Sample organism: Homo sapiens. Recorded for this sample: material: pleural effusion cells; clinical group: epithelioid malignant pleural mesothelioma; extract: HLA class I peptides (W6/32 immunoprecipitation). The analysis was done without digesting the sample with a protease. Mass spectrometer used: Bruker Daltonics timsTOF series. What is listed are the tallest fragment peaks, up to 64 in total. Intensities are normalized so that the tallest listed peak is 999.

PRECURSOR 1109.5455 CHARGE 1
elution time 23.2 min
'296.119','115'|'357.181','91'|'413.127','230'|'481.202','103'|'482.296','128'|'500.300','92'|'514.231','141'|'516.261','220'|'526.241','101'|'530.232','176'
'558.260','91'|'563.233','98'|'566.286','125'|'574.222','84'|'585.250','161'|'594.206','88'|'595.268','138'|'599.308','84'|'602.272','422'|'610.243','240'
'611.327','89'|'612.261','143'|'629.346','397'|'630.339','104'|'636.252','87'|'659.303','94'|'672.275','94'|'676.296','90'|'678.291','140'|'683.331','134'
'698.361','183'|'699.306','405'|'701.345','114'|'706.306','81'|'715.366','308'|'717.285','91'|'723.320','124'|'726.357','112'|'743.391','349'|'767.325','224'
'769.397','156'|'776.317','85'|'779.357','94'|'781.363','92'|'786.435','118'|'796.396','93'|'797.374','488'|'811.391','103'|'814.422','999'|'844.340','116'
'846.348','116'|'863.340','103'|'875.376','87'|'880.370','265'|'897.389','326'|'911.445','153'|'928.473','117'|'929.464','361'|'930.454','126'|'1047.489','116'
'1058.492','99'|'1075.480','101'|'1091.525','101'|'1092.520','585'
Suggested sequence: VISSLENANY
Estimated confidence: confident, 99%
Also possible: none
Molecular formula: C48H76N12O18
Monoisotopic mass: 1108.5401 Da
Matched intensity: 42%
Cleavages seen: 7 of 9
Protein match: Complement C2 (C2, P06681)
Residues: 319-328
Species: Homo sapiens
Observed mass: 1108.538 Da
Stretches of unproven order: V1-I2
Peak assignments: 296.119 -> y2; 481.202 -> y4; 482.296 -> b5-H2O; 500.300 -> b5; 610.243 -> y5; 611.327 -> b6-H2O; 629.346 -> b6; 630.339 -> b6 isotope; 706.306 -> y6-NH3; 723.320 -> y6; 726.357 -> b7-NH3; 743.391 -> b7; 786.435 -> a8; 796.396 -> b8-H2O; 814.422 -> b8; 880.370 -> y8-NH3; 897.389 -> y8; 911.445 -> b9-NH3; 928.473 -> b9; 1091.525 -> precursor-H2O; 1092.520 -> precursor-NH3